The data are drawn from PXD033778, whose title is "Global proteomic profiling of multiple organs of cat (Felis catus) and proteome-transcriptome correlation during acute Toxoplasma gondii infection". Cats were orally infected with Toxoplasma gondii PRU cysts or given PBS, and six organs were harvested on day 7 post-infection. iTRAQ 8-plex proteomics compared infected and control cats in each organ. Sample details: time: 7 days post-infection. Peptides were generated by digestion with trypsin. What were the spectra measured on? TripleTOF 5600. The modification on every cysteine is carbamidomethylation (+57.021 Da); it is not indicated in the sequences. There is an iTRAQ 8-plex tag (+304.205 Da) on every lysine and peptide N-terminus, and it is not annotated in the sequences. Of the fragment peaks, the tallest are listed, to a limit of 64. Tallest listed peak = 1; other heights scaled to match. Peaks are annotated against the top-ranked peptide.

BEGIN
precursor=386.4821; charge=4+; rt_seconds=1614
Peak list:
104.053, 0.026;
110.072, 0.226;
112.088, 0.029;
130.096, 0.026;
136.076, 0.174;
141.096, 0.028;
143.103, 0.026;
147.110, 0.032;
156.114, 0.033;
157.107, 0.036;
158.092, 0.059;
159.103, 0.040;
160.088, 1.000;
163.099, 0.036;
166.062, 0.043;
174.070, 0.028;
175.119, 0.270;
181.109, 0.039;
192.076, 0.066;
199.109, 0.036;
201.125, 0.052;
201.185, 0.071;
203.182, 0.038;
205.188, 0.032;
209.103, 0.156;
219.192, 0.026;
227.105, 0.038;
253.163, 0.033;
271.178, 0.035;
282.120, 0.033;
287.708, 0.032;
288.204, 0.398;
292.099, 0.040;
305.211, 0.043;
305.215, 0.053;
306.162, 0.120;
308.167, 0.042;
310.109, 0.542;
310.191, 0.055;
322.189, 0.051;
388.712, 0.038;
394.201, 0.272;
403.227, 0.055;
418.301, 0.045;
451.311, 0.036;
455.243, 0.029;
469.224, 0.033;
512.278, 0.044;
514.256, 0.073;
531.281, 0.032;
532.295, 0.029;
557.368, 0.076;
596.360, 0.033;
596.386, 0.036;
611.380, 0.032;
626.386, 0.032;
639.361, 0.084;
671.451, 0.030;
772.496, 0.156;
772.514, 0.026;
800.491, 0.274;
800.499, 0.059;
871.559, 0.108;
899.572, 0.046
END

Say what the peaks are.
y1 (175.12); y2 (288.20); y3 (403.23); y4 (531.28); b1 (418.30); b2++ (287.71); b3 (671.45); b4 (800.49); b5 (899.57); y1-H2O (157.11); y1-NH3 (158.09); y2-NH3 (271.18); y4-NH3 (514.26); b2-NH3 (557.37); a4 (772.50); imm(R-NH3) (112.09); intact tag (305.21)

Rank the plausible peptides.
1. LRPEVLQDLR (confident, 99%)